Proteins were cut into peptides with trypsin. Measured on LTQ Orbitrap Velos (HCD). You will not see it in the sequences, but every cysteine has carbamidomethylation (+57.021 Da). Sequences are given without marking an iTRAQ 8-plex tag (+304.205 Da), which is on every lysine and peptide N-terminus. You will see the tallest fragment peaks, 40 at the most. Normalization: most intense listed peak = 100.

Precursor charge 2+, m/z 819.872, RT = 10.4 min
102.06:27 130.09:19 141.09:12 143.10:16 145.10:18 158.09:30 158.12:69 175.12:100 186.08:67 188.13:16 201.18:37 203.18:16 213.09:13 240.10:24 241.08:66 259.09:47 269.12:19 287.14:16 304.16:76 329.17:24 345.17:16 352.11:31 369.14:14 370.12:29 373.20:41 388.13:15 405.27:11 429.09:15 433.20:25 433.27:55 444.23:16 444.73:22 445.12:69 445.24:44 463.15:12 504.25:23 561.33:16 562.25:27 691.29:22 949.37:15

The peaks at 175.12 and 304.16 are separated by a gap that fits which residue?
Between the peaks lies a gap of 129.04, matching glutamate (E), for which the residue mass is 129.04.

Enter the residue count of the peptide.
Peptide length = 10 residues.

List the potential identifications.
1) QQEEEEEEER, confident

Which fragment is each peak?
y1 175.12
y2 304.16
b1 433.27
y1-17 158.09
internal EEE-18 370.12
y4 562.25
Imm-E 102.06
y3 433.20
y5 691.29
y2-17 287.14
b2 561.33
internal EEE 388.13
y7 949.37
a1 405.27

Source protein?
Chromogranin-A (Chga, P10354, Rattus norvegicus), residues 342 to 351.

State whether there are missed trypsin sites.
No missed cleavages.